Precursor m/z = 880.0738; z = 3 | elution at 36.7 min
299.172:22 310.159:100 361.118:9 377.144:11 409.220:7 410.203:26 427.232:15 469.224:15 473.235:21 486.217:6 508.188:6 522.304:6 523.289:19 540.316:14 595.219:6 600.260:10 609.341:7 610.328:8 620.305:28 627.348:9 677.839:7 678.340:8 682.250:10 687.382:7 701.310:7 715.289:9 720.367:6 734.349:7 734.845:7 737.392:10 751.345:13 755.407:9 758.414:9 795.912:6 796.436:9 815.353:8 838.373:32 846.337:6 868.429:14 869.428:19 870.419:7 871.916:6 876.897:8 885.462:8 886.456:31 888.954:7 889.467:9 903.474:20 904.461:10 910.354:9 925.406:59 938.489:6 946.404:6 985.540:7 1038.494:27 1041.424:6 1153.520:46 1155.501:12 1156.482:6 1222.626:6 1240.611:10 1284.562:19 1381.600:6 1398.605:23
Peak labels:
ion	m/z
y5	473.235
y6 +F	620.305
y7 +M	751.345
y8 +S	838.373
y9 +S	925.406
y10 +L	1038.494
y11 +D	1153.520
y12 +M	1284.562
y13 +N	1398.605
y14++ +K(bio)	876.897
b3 +QLG	299.172
b4 +Q	427.232
b5 +L	540.316
b6 +S	627.348
b7 +Q	755.407
b8 +M	886.456
b9 +K(bio)	1240.611
b10++ +N	677.839
b4-H2O	409.220
b4-NH3	410.203
b5-H2O	522.304
b5-NH3	523.289
b6-H2O	609.341
b7-H2O	737.392
b8-H2O	868.429
b8-NH3	869.428
b11-H2O++	734.349
b11-NH3++	734.845
NMD internal	361.118
FGGD internal	377.144
K(bio)N internal	469.224
MK(bio)N internal	600.260
SQMK(bio) internal	701.310
K(bio)NMD internal	715.289
b10++ 13C	678.340
Top hit: QLGQLSQMK(bio)NMDLSSMFGGDPK [0.90]
Modifications: biotinylation on K9; Calculated monoisotopic mass: 2637.2059 Da; Mass error: -2.4 ppm; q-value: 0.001; Protein's organism: Myxococcus xanthus; Stretches of unproven order: Q1-G3, G18-K22

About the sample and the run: The analysed material came from Myxococcus xanthus. Recorded for this sample: material: cells; treatment: biotin 100 µM and cephalexin 35 µg/ml; time: 4 h; medium: 1% CTT liquid medium; extract: streptavidin enrichment of biotinylated proteins, on-bead tryptic digest. The proteins had been digested by trypsin. The peptide ions were fragmented by HCD; the mass spectrometer was Orbitrap Exploris 480.